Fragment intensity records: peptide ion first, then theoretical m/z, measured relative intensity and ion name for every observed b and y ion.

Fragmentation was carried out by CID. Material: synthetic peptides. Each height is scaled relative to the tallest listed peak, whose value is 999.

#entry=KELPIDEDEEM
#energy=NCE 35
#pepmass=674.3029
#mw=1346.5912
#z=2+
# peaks
258.1448 50 = b2, 279.1009 60 = y2, 371.2289 619 = b3, 408.1435 20 = y3, 468.2816 20 = b4, 523.1705 150 = y4, 535.2560 50 = b9++, 581.3657 739 = b5
599.7773 380 = b10++, 652.2131 130 = y5, 696.3926 170 = b6, 767.2400 450 = y6, 825.4352 380 = b7, 880.3240 30 = y7, 940.4622 110 = b8, 977.3768 999 = y8
1069.5048 310 = b9, 1090.4609 50 = y9, 1198.5474 470 = b10

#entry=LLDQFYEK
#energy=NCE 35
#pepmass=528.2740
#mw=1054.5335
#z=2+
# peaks
227.1754 210 = b2, 276.1554 30 = y2, 342.2024 50 = b3, 415.1900 30 = y6++, 439.2187 50 = y3, 470.2609 30 = b4, 471.7320 60 = y7++, 586.2871 60 = y4
617.3293 30 = b5, 714.3457 80 = y5, 780.3926 20 = b6, 829.3727 999 = y6, 909.4352 60 = b7, 942.4567 70 = y7

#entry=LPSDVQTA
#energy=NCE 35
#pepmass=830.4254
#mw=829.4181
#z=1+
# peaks
298.1761 20 = b3, 319.1612 40 = y3, 413.2031 270 = b4, 512.2715 679 = b5, 620.2886 10 = y6, 640.3301 999 = b6, 717.3414 260 = y7, 741.3777 460 = b7

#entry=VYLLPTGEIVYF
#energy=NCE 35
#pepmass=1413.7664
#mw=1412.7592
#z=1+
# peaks
489.3072 40 = b4, 687.4076 20 = b6, 744.4291 20 = b7, 828.4138 10 = y7, 873.4716 340 = b8, 925.4666 739 = y8, 986.5557 529 = b9, 1038.5507 270 = y9
1085.6241 849 = b10, 1151.6346 60 = y10, 1248.6875 999 = b11

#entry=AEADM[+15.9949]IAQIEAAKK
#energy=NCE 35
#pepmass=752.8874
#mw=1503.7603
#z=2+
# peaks
272.1241 20 = b3, 275.2078 50 = y2, 346.2449 50 = y3, 387.1510 60 = b4, 417.2820 190 = y4, 486.2979 20 = y9++, 534.1865 70 = b5, 546.3246 270 = y5
559.8156 270 = y10++, 617.3290 210 = y11++, 647.2705 150 = b6, 652.8476 799 = y12++, 659.4086 250 = y6, 679.8347 70 = b13++, 717.3689 130 = y13++, 718.3076 90 = b7
787.4672 280 = y7, 846.3662 80 = b8, 858.5043 999 = y8, 959.4503 140 = b9, 971.5884 320 = y9, 1088.4928 90 = b10, 1118.6238 130 = y10, 1159.5299 60 = b11
1230.5671 130 = b12, 1233.6508 60 = y11, 1304.6879 50 = y12, 1358.6620 40 = b13

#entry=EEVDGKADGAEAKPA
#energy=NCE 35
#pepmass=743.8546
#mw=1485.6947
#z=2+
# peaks
259.0925 80 = b2, 315.2027 80 = y3, 358.1609 30 = b3, 386.2398 120 = y4, 473.1878 80 = b4, 507.7644 240 = y11++, 515.2824 100 = y5, 530.2093 20 = b5
551.2384 20 = b11++, 565.2778 120 = y12++, 586.3195 30 = y6, 614.8120 450 = y13++, 643.3409 420 = y7, 650.8044 170 = b13++, 658.3043 50 = b6, 679.3333 230 = y14++
699.3308 240 = b14++, 729.3414 40 = b7, 758.3679 90 = y8, 829.4050 440 = y9, 844.3683 340 = b8, 901.3898 30 = b9, 957.5000 80 = y10, 972.4269 70 = b10
1014.5214 320 = y11, 1101.4695 390 = b11, 1129.5483 100 = y12, 1172.5066 679 = b12, 1228.6168 20 = y13, 1300.6016 999 = b13

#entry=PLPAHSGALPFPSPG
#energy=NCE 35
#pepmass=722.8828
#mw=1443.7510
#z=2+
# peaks
211.1441 10 = b2, 260.1241 20 = y3, 308.1969 20 = b3, 357.1768 330 = y4, 379.2340 10 = b4, 471.2638 20 = b10++, 504.2453 60 = y5, 516.2929 60 = b5
544.7980 50 = b11++, 593.3244 80 = b12++, 601.2980 839 = y6, 603.3250 50 = b6, 617.8144 569 = y13++, 636.8404 509 = b13++, 660.3464 40 = b7, 674.3564 130 = y14++
685.3668 190 = b14++, 714.3821 320 = y7, 731.3835 120 = b8, 785.4192 20 = y8, 842.4407 30 = y9, 844.4676 999 = b9, 929.4727 70 = y10, 941.5203 50 = b10
1066.5316 30 = y11, 1088.5887 999 = b11, 1185.6415 20 = b12, 1234.6215 220 = y13, 1272.6736 260 = b13

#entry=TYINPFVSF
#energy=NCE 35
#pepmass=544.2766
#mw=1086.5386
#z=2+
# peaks
166.0863 190 = y1, 253.1183 569 = y2, 265.1183 130 = b2, 352.1867 70 = y3, 378.2024 80 = b3, 492.2453 519 = b4, 499.2551 70 = y4, 589.2980 30 = b5
596.3079 539 = y5, 710.3508 120 = y6, 736.3665 140 = b6, 823.4349 70 = y7, 835.4349 999 = b7, 922.4669 330 = b8

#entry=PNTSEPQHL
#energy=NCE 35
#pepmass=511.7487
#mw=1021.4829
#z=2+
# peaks
212.1030 170 = b2, 269.1608 150 = y2, 313.1506 130 = b3, 397.2194 50 = y3, 400.1827 30 = b4, 406.2009 10 = y7++, 446.2014 320 = b8++, 463.2223 40 = y8++
494.2722 999 = y4, 529.2253 190 = b5, 623.3148 80 = y5, 710.3468 220 = y6, 754.3366 100 = b7, 811.3945 350 = y7, 891.3955 20 = b8, 925.4374 100 = y8

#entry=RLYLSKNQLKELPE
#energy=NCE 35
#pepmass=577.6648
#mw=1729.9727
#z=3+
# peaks
245.1132 230 = y2, 358.1973 10 = y3, 428.7424 10 = y7++, 433.2558 20 = b3, 438.2585 20 = b7++, 485.7638 10 = y8++, 487.2399 10 = y4, 502.2878 20 = b8++
546.3398 60 = b4, 549.8113 20 = y9++, 558.8298 40 = b9++, 615.3348 60 = y5, 622.8773 60 = b10++, 633.3719 60 = b5, 687.3986 30 = b11++, 728.4189 50 = y6
743.9407 999 = b12++, 761.4669 80 = b6, 792.4670 20 = b13++, 856.4775 20 = y7, 970.5204 20 = y8